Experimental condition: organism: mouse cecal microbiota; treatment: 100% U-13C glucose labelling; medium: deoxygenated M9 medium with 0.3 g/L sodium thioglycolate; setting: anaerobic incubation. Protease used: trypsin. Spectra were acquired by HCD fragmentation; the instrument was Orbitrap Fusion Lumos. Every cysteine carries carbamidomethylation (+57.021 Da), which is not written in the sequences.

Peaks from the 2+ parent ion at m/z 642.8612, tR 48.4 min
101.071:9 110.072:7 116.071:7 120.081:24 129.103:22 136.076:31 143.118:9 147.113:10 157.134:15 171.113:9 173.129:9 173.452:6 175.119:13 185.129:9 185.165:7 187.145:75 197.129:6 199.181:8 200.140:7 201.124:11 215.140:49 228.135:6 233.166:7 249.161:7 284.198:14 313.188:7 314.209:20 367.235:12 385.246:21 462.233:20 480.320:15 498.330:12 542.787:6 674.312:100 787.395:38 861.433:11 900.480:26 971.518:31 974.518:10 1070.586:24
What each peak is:
- 143.118: int(VA-28)
- 157.134: int(AI-28)
- 171.113: int(VA)
- 175.119: y1
- 185.129: int(AI)
- 187.145: a2
- 197.129: b2-18
- 215.140: b2
- 284.198: int(IVA)
- 314.209: b3
- 367.235: b4-18
- 385.246: b4
- 462.233: y4
- 480.320: b5-18
- 498.330: b5
- 674.312: y6
- 787.395: y7
- 900.480: y8
- 971.518: y9
- 1070.586: y10
Interpretation: TIVAILPDTGER (prob. 0.75); alternatively TIVALLPDTGER (prob. 0.20)
Measured neutral mass: 1283.708 Da